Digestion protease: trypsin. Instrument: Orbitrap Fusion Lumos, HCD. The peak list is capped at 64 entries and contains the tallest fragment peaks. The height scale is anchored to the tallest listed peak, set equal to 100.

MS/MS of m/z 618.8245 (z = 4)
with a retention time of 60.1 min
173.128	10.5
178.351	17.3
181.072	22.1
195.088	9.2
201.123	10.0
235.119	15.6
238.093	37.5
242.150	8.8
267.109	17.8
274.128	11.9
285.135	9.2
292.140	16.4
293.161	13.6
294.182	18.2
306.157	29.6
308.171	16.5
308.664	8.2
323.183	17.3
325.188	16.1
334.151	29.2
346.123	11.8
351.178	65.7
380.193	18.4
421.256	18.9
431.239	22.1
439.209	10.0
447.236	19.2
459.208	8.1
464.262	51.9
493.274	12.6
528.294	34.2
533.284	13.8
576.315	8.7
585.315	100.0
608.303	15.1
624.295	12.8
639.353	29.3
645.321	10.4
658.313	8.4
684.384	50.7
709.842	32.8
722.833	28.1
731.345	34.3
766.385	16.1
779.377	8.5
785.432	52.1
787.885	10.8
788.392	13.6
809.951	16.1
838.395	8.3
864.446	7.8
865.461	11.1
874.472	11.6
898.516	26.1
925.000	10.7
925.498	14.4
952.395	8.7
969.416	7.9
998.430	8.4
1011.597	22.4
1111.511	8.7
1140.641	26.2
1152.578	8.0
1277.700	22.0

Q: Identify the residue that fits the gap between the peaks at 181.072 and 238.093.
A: Peak-to-peak difference 57.021; matches glycine (G), residue mass 57.021.

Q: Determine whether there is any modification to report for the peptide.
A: Yes, report carbamylation on the N-terminus and carbamidomethylation on C5.

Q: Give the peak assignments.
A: 294.182 is y2 | 431.239 is y3 | 528.294 is y4 | 585.315 is y5 | 293.161 is y5^2 | 684.384 is y6 | 785.432 is y7 | 898.516 is y8 | 1011.597 is y9 | 1140.641 is y10 | 1277.700 is y11 | 639.353 is y11^2 | 809.951 is y14^2 | 874.472 is y15^2 | 925.000 is y16^2 | 181.072 is b1 | 238.093 is b2 | 351.178 is b3 | 464.262 is b4 | 624.295 is b5 | 969.416 is b8 | 731.345 is b12^2 | 787.885 is b13^2 | 865.461 is y15-H2O^2 | 323.183 is a3 | 173.128 is int(TV-CO) | 201.123 is int(TV) | 235.119 is int(PH) | 267.109 is int(HE) | 285.135 is int(HF) | 292.140 is int(GPH) | 346.123 is int(TED) | 380.193 is int(IHE) | 439.209 is int(GPHF) | 459.208 is int(TEDL) | 493.274 is int(LIHE) | 788.392 is b13^2 isotope | 925.498 is y16^2 isotope

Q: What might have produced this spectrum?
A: (carb)-HGIIC(cam)TEDLIHEILTVGPHFK, 90%

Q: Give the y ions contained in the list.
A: y2, y3, y4, y5, y6, y7, y8, y9, y10, y11, y14, y15 and y16.

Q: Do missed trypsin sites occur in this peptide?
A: None were missed.